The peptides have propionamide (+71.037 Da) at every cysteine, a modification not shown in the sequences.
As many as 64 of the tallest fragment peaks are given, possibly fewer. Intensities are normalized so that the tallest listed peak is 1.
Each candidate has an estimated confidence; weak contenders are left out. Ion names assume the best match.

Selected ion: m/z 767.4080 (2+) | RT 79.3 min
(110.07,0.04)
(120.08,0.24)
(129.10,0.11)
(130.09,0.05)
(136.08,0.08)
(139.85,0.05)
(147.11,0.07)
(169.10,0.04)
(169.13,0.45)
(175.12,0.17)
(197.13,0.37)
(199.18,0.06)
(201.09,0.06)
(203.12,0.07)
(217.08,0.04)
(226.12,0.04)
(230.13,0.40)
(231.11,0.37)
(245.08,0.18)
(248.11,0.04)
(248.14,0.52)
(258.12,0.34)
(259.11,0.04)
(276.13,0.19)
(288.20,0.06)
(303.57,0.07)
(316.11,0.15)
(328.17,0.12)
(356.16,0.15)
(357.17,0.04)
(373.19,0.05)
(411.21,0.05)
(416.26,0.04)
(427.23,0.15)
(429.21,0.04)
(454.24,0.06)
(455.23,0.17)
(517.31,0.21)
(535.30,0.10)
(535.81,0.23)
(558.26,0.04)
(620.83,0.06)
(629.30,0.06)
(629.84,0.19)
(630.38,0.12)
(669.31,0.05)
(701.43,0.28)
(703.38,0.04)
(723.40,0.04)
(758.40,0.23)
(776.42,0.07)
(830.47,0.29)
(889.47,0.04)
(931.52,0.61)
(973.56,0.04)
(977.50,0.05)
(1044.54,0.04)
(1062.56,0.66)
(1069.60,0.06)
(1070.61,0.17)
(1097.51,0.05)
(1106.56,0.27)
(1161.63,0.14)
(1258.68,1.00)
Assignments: y11 (1258.68); y9 (1062.56); y8 (931.52); a2 (248.14); int(PV-CO) (169.13); int(PV) (197.13); b2-H2O (258.12); y7 (830.47); y6 (701.43); F immonium (120.08); p-H2O++ (758.40); y4 (517.31); y11++ (629.84); b2 (276.13); b4-NH3 (455.23); y1 (175.12); b3-NH3 (356.16); y10 (1161.63); int(PVM) (328.17); int(EA) (201.09); b4-H2O (454.24); y2 (288.20); int(PVMTEA) (629.30); b3 (373.19); y12++ (703.38); int(PVMTE) (558.26); int(PVMT) (429.21); b2-NH3 (259.11); y3 (416.26)
Top candidate: QFPVMTEAITQIR
Confidence: secure, 99%
PTMs: none
Elemental formula: C68H112N18O20S
Bonds covered: 11 of 12
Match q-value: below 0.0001
Source protein: Acyl-CoA dehydrogenase family member 10 (LOC511425, A0AAA9TJ26)
Position in protein: 200-212
Protein's organism: Bos taurus
Neutral mass: 1532.801 Da
Residues whose order the peaks leave open: A8-I9

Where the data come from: Biological source: Bos taurus. Sample details: strain: German Holstein; material: kidney cortex and medulla; medium: total mixed ration, 15% crude protein. Proteins were cut into peptides with trypsin. Instrument = Q Exactive HF.